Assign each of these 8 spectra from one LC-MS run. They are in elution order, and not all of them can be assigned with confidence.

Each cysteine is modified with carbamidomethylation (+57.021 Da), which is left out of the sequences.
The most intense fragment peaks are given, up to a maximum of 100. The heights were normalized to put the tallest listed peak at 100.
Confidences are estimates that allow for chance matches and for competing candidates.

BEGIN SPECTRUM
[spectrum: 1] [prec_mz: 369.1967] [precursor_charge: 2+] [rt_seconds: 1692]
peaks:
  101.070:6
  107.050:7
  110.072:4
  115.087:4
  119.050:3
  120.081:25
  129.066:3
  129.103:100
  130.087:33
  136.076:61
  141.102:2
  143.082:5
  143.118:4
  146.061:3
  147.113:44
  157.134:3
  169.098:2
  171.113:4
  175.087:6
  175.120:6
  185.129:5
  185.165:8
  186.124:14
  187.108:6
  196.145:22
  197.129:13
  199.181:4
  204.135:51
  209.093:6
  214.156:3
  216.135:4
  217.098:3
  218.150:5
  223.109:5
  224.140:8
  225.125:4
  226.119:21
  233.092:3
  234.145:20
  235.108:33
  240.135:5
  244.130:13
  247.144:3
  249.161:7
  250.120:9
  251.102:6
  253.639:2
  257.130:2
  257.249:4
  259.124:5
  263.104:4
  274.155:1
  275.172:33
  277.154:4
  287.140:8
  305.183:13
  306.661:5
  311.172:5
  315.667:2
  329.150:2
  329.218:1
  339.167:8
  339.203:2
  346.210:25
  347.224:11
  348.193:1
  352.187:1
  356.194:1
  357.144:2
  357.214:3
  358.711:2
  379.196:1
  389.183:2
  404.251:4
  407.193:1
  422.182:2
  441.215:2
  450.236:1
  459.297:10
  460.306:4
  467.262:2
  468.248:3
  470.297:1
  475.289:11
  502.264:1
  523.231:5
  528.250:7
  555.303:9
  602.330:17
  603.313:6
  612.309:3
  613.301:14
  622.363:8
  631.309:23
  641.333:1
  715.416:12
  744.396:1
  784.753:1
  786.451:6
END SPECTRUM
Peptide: DFAVSAK (90%)
Monoisotopic mass: 736.3756 Da
Mass error: +4.5 ppm
Cleavages seen: 6 of 6
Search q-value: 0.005
Matched peaks: 120.081 (F immonium) | 129.103 (y1-H2O) | 130.087 (y1-NH3) | 147.113 (y1) | 218.150 (y2) | 235.108 (a2) | 263.104 (b2) | 305.183 (y3) | 404.251 (y4) | 475.289 (y5) | 622.363 (y6)

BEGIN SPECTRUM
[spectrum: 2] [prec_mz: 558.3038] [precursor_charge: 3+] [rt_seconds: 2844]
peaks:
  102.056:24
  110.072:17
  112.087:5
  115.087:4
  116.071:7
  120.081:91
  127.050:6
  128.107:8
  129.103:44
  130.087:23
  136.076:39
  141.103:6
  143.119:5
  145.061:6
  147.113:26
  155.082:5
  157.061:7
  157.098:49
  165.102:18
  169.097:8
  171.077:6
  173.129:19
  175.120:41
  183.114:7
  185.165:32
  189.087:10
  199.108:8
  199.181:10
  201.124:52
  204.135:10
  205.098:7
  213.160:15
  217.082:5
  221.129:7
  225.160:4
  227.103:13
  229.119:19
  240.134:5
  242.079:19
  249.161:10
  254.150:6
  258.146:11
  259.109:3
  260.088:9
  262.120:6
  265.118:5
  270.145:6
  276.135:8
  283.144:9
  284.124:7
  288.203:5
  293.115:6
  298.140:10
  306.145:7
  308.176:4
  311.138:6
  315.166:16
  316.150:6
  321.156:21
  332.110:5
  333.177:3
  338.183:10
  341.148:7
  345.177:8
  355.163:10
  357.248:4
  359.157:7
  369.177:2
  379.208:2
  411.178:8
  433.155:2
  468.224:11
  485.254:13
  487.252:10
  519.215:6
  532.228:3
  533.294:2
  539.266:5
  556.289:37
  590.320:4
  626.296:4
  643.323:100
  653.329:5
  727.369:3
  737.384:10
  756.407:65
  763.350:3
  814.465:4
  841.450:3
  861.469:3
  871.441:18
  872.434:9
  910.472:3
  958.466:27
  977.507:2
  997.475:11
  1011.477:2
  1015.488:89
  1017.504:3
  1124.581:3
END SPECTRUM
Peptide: VEYIVAHGIASSLEGK (65%)
Matched peaks: 102.056 (E immonium) | 110.072 (H immonium) | 129.103 (y1-H2O) | 130.087 (y1-NH3) | 136.076 (Y immonium) | 147.113 (y1) | 201.124 (a2) | 204.135 (y2) | 229.119 (b2) | 258.146 (y5-H2O++) | 315.166 (y3-H2O) | 316.150 (y3-NH3) | 333.177 (y3) | 487.252 (b4-H2O) | 533.294 (y5) | 861.469 (y9)

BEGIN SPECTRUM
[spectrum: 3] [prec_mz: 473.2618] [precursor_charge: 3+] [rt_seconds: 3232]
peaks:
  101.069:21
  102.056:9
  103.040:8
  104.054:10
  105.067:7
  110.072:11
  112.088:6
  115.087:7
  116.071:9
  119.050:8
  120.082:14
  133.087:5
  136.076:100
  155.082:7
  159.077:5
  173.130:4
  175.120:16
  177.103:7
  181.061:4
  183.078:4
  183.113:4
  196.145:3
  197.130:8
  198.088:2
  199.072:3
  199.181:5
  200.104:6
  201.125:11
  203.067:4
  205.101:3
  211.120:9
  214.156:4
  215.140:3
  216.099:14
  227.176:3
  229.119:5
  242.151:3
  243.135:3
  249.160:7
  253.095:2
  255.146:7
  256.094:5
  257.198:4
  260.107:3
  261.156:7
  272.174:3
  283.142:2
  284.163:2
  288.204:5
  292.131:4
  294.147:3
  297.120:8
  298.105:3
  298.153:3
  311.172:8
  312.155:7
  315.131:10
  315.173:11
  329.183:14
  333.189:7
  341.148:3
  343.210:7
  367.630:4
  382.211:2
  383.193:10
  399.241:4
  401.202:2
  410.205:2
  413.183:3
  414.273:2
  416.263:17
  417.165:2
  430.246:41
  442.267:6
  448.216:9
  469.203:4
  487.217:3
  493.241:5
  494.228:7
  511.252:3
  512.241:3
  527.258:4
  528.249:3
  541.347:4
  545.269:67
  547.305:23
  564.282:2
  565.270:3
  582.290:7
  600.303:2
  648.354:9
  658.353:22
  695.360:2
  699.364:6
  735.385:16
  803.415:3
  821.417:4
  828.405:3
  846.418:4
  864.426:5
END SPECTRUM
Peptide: no confident match
Seems to contain ions of: QADITAYIDSARP/3 at m/z 474.24, with 116.071 (y1) | 200.104 (b2) | 272.174 (y2) | 315.131 (b3) | 343.210 (y3) | 545.269 (y5) | 600.303 (b6) | 658.353 (y6) | 821.417 (y7)

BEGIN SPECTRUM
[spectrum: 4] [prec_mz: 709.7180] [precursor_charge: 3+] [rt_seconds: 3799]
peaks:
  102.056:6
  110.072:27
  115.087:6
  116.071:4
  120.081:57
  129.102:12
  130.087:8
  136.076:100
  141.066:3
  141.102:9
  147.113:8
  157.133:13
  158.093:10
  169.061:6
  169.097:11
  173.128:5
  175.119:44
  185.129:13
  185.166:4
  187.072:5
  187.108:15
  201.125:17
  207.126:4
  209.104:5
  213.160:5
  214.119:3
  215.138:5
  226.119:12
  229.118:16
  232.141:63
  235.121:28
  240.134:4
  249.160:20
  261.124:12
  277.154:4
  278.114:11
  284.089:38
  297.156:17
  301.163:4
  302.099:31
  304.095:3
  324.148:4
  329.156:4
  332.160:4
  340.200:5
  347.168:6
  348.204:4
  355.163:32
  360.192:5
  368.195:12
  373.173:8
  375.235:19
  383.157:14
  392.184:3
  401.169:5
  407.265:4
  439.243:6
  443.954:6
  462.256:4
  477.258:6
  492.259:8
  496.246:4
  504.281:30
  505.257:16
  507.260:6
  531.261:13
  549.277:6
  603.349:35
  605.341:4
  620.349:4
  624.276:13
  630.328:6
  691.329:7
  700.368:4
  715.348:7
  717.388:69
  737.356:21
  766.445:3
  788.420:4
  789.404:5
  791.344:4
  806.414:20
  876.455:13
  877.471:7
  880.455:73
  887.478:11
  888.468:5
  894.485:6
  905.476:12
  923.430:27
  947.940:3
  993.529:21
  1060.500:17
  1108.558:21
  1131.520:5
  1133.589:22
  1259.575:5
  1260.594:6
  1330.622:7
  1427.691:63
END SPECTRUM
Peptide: unknown
Seems to contain ions of: GSIPHINSVIDIYNVESLR/3 at m/z 709.38, with 175.119 (y1) | 375.235 (y3) | 492.259 (b5) | 504.281 (y4) | 603.349 (y5) | 605.341 (b6) | 717.388 (y6) | 806.414 (b8) | 880.455 (y7) | 1108.558 (y9) | 1133.589 (b11)

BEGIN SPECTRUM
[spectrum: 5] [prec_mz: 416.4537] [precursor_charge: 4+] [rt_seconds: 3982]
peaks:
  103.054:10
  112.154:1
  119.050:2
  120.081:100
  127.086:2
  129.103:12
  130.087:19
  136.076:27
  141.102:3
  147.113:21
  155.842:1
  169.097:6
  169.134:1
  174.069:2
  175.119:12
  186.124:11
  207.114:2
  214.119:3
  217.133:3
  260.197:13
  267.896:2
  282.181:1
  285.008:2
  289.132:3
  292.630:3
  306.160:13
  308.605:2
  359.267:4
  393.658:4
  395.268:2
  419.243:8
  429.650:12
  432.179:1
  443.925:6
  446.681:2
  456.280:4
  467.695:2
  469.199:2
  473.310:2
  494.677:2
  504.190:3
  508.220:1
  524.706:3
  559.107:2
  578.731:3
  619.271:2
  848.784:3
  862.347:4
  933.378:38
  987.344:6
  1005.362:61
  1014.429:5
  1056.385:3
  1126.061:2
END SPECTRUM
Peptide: unidentified

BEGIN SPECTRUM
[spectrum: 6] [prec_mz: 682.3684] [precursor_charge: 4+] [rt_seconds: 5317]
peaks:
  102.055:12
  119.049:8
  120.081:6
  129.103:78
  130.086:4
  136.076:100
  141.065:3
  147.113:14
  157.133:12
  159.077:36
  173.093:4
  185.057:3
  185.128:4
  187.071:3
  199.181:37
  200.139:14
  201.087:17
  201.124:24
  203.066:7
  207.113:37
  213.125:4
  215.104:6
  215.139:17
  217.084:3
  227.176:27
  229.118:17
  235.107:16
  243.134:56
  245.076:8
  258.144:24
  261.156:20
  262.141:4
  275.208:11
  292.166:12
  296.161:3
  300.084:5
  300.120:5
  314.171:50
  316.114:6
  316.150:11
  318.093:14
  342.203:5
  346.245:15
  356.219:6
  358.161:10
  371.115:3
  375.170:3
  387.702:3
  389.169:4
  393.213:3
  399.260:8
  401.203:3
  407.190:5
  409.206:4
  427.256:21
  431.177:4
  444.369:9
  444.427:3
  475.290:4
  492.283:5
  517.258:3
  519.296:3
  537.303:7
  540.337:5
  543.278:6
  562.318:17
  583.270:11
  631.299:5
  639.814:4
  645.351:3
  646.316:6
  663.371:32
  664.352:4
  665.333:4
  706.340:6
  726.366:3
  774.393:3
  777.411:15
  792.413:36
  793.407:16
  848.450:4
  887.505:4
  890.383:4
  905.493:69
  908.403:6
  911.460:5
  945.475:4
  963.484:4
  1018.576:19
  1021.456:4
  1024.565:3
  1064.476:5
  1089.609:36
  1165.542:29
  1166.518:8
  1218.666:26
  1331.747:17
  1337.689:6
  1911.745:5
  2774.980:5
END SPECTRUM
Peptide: no confident match
Seems to contain ions of: TGVYKDLADSDLIIEAILETSEAKK/4 at m/z 681.37, with 147.113 (y1) | 159.077 (b2) | 258.144 (b3) | 275.208 (y2) | 346.245 (y3) | 475.290 (y4) | 562.318 (y5) | 663.371 (y6) | 777.411 (b7) | 792.413 (y7) | 848.450 (b8) | 905.493 (y8) | 963.484 (b9) | 1018.576 (y9) | 1089.609 (y10) | 1165.542 (b11) | 1218.666 (y11) | 1331.747 (y12)

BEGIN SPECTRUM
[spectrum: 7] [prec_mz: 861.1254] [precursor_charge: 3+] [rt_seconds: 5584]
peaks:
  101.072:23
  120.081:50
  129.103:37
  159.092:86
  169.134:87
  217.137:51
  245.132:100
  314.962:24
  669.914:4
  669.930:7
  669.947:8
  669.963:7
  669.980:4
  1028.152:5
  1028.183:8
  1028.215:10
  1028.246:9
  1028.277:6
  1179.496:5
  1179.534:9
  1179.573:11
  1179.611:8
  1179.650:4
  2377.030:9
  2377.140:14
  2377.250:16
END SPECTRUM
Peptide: unidentified

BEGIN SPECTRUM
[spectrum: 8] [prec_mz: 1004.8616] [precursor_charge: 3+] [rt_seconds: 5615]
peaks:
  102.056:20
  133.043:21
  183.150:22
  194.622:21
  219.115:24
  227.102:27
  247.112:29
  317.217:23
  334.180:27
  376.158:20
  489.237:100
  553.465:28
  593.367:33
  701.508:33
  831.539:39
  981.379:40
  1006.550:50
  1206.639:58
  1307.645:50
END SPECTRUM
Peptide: M[+15.9949]VELLAPAGNPEALEAAIAEGADAVYLGLK (60%)
Matched peaks: 102.056 (E immonium) | 219.115 (a2) | 227.102 (PE internal) | 247.112 (b2) | 317.217 (y3) | 376.158 (b3) | 489.237 (b4) | 593.367 (y5) | 1006.550 (y10) | 1206.639 (y12)

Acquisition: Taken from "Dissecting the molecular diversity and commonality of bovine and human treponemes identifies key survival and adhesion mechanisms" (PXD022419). Sample conditions: material: cell pellet. Digested with trypsin. Analysis was carried out on Q Exactive.